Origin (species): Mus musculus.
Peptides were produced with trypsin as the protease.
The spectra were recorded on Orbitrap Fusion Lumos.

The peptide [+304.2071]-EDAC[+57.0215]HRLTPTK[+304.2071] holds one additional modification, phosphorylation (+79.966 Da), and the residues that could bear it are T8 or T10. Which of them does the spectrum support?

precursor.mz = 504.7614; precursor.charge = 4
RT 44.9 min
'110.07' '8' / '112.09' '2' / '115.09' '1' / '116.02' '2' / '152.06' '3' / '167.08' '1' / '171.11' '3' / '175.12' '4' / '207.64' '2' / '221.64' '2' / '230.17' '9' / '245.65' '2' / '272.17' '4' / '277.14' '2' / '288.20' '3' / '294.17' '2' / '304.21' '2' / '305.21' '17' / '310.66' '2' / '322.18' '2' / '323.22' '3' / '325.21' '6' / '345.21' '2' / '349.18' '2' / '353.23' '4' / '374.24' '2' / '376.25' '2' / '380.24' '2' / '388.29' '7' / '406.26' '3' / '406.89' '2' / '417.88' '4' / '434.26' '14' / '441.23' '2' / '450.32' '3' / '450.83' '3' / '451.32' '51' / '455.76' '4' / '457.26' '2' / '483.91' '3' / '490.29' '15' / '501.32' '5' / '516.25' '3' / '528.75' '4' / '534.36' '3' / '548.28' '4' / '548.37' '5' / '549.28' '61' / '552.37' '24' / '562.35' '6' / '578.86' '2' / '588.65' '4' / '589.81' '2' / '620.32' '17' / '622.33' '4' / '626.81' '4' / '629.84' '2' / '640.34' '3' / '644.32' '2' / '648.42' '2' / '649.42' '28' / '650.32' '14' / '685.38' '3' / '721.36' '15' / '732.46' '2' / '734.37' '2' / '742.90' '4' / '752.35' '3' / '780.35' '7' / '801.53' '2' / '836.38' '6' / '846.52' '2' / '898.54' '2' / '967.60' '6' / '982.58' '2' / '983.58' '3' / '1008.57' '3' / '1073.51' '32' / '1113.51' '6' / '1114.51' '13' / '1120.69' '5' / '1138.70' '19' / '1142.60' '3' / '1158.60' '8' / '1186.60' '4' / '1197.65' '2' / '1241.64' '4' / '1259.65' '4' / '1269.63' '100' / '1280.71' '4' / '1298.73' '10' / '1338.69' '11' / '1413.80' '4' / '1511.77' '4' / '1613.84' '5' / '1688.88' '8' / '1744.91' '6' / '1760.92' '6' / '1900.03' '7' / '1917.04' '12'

Ion evidence (y3²⁺ at 325.21, y2 at 552.37 and y3 at 649.42) fits T8, not T10. The modification is placed on T8, which gives [+304.2071]-EDAC[+57.0215]HRLT[+79.9663]PTK[+304.2071].

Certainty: very strong, 99%
Ion assignments:
110.07: immonium H
112.09: immonium R-NH3
294.17: internal HR
305.21: tag ion
325.21: y3²⁺
406.26: a1
434.26: b1
451.32: y1
501.32: y6-H3PO4²⁺
528.75: b6-NH3²⁺
534.36: y2-H2O
549.28: b2
552.37: y2
620.32: b3
649.42: y3
685.38: y9-H3PO4²⁺
732.46: y4-H3PO4
734.37: y9²⁺
742.90: y10-H3PO4²⁺
752.35: a4
780.35: b4
1073.51: b6
1138.70: y7-H3PO4
1158.60: a7
1186.60: b7
1269.63: b8-H3PO4
1298.73: y8-H3PO4